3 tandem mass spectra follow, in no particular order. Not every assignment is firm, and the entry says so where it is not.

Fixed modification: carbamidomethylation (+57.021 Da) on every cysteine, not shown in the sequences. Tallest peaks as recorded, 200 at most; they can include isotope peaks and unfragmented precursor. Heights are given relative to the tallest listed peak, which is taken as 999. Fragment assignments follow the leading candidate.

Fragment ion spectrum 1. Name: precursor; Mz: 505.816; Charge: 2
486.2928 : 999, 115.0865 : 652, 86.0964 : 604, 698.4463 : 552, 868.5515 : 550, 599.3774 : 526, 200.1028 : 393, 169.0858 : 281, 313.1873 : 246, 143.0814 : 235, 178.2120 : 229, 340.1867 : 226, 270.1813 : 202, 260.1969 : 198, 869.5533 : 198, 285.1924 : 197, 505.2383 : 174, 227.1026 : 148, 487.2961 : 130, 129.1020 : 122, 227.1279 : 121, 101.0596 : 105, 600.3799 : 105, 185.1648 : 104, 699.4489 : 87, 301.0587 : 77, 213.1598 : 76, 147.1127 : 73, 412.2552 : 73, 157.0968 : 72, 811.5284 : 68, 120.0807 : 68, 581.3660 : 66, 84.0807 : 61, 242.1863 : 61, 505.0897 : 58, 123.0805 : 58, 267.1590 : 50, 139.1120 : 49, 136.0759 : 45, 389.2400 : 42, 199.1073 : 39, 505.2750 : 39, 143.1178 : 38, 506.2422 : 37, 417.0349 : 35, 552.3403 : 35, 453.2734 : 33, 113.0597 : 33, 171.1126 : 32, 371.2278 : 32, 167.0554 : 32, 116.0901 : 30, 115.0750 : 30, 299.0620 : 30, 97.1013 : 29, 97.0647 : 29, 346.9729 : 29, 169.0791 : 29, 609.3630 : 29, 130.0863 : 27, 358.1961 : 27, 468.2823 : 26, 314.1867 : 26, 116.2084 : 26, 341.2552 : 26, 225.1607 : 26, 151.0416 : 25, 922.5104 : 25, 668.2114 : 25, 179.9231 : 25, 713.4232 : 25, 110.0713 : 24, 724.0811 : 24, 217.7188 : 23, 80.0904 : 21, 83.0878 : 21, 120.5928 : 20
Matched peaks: y_1 (147.1127), y_2 (260.1969), y_3 (389.2400), y_4 (486.2928), y_5 (599.3774), y_6 (698.4463), y_7 (811.5284), y_8 (868.5515), b_2 (199.1073), y_1-H2O (129.1020), y_1-NH3 (130.0863), y_2-H2O (242.1863), y_3-H2O (371.2278), y_4-H2O (468.2823), y_5-H2O (581.3660), a_2 (171.1126), int. LV-CO (185.1648), int. LV (213.1598), int. PE (227.1026), int. GLV (270.1813), int. LPE (340.1867), int. LPEL (453.2734), imm K-NH3 (84.0807), imm L/I (86.0964), y_4 isotope (487.2961), y_5 isotope (600.3799), y_6 isotope (699.4489), y_8 isotope (869.5533)
Possible identities: {"(+42.01)-VGLVLPELK as its M+1 isotope": "probable"}

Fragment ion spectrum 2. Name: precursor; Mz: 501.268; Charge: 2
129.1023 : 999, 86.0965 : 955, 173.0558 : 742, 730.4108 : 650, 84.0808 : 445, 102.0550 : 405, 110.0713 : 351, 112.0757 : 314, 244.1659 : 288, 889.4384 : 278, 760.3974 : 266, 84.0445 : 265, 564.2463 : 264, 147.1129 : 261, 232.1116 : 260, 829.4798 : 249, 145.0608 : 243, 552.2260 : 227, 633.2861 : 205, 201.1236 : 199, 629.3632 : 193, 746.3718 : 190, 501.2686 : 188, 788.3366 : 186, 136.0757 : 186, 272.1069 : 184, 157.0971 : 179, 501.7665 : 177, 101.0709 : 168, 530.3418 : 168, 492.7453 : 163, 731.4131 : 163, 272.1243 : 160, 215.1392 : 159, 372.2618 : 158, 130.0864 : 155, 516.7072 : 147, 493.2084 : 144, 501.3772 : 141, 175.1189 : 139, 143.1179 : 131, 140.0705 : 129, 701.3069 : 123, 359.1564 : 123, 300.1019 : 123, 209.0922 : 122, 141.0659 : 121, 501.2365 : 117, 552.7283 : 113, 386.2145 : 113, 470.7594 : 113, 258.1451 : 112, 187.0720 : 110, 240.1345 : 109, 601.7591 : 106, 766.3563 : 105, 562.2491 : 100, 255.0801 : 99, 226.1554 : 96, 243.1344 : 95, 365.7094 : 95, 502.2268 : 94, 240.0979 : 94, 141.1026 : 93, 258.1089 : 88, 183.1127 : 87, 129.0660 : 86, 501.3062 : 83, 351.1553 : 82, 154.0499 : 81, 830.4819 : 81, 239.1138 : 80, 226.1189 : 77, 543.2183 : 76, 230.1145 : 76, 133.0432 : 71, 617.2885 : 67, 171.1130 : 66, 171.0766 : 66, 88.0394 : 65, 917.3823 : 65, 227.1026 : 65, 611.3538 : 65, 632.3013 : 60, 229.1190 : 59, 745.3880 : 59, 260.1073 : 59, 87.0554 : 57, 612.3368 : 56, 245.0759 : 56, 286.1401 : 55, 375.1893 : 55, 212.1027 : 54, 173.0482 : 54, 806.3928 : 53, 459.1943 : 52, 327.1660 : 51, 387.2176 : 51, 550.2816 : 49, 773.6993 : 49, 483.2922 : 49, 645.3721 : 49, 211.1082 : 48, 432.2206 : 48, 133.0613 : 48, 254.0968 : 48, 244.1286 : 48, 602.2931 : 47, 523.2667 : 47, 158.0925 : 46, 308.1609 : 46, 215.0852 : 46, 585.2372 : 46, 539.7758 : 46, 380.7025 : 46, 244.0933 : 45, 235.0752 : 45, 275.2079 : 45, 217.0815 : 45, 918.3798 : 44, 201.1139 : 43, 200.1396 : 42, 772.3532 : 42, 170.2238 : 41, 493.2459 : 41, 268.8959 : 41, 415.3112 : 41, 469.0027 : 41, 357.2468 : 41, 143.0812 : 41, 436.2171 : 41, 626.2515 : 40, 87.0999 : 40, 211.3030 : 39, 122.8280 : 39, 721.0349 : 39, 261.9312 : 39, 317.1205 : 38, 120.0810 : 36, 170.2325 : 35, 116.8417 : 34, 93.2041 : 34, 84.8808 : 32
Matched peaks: none
Possible identities: not identified

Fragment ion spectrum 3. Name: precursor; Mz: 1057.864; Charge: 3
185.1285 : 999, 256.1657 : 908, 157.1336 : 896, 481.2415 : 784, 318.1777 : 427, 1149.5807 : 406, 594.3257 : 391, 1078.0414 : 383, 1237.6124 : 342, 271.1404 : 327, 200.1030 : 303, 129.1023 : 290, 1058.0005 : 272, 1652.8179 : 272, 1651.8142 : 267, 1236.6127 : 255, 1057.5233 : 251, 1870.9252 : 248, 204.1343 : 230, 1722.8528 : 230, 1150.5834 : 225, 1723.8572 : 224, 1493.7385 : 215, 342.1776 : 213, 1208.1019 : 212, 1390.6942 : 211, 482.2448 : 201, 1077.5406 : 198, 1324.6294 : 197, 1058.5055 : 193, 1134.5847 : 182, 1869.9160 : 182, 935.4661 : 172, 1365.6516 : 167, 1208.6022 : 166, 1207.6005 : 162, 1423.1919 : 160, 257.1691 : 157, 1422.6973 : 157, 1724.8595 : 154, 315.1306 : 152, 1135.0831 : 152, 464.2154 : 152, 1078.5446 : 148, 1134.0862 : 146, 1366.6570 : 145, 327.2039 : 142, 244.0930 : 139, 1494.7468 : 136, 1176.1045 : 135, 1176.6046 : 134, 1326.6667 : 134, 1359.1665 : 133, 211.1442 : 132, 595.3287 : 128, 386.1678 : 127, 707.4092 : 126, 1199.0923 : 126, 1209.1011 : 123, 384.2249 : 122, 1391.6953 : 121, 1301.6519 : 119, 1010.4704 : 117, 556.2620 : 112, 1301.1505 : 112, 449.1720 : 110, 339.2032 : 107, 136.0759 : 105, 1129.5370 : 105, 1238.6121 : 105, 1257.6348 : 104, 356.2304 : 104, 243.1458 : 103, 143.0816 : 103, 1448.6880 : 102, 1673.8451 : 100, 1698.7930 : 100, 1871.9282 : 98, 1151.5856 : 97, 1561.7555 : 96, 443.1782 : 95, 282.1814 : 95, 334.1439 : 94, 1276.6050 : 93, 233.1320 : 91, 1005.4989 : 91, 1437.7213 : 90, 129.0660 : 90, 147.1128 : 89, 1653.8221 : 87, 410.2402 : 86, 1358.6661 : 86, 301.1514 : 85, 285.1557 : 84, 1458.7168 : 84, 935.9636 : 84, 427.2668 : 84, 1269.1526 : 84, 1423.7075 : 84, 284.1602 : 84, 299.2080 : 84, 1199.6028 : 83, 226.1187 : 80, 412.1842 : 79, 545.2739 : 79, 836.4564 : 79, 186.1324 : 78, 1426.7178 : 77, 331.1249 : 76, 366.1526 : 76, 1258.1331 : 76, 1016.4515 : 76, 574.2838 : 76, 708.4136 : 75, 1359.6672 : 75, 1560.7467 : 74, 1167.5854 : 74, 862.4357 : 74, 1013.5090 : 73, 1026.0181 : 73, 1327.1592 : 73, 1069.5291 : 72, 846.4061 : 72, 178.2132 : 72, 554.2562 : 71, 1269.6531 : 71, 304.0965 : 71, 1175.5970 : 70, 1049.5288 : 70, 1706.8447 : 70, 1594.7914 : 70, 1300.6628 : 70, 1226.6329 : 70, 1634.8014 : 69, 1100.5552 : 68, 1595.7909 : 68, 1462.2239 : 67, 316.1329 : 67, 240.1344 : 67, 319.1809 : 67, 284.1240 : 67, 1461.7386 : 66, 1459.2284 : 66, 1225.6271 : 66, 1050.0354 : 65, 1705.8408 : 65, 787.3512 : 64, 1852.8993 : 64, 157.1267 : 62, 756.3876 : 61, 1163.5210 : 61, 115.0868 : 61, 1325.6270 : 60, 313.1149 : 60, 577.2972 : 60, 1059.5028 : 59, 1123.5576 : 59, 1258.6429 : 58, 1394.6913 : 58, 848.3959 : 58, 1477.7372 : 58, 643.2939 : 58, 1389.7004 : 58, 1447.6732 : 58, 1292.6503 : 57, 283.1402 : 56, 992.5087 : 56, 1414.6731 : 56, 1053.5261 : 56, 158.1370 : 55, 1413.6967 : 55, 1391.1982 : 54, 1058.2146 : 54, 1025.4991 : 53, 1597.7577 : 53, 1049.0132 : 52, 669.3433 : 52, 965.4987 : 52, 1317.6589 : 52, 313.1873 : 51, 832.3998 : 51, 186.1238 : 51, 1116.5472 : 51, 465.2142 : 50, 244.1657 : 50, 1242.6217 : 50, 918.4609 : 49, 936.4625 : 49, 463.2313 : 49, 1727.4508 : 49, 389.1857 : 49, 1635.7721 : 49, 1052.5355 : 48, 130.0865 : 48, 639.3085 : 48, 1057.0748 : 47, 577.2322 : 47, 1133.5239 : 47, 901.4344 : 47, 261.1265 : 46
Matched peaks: none
Possible identities: no peptide assigned

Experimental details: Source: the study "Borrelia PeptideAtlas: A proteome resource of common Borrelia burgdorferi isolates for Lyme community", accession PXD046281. The sample was obtained from Borreliella burgdorferi. Cultured spirochetes; membrane proteins enriched by surface biotinylation, total proteome fractionated by high pH reversed-phase chromatography; tryptic digests analysed by LC-MS/MS (Q Exactive and other instruments).